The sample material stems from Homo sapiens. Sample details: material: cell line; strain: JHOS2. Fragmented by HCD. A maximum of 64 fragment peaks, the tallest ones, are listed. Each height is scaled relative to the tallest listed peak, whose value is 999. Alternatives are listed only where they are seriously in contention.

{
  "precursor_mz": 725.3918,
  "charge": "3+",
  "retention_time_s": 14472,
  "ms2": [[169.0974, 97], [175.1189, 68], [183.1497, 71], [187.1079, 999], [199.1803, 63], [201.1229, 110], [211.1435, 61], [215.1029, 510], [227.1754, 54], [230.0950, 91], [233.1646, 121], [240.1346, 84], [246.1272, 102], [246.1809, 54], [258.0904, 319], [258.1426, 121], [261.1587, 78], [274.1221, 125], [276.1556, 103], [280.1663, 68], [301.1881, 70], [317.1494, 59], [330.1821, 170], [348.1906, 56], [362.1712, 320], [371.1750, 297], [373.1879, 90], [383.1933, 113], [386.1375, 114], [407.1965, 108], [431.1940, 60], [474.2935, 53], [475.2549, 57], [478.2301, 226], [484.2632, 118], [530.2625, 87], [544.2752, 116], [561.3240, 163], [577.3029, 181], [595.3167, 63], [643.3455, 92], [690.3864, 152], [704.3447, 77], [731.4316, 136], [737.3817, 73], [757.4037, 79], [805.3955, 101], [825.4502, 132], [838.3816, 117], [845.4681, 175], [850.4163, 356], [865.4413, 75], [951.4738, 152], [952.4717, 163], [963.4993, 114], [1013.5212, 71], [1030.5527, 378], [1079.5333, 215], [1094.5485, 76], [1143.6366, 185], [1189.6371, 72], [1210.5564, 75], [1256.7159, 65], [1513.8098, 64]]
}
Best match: DVFLSVPC(+57.02)ILGQNGISDLVK - secure, 99%
Calculated mass: 2173.1453 Da | Precursor error: +3.8 ppm | Share of listed intensity explained: 47% | Cleavages seen: 12 of 19 | Order not shown by the fragments: D1-V2, S5-V6, P7-C8, G11-Q12, G14-I15, D17-L18, V19-K20
Peak labels:
m/z 246.1809: y2
m/z 474.2935: y4
m/z 561.3240: y5
m/z 731.4316: y7
m/z 845.4681: y8
m/z 1030.5527: y10
m/z 1143.6366: y11
m/z 1256.7159: y12
m/z 1513.8098: y14
m/z 757.4037: y14++
m/z 215.1029: b2
m/z 362.1712: b3
m/z 475.2549: b4
m/z 544.2752: b5-H2O
m/z 643.3455: b6-H2O
m/z 1013.5212: b9-H2O
m/z 187.1079: a2
m/z 240.1346: int. GIS-H2O
m/z 258.1426: int. GIS
m/z 330.1821: int. FLS-H2O
m/z 348.1906: int. FLS
m/z 371.1750: int. PC(+57.02)I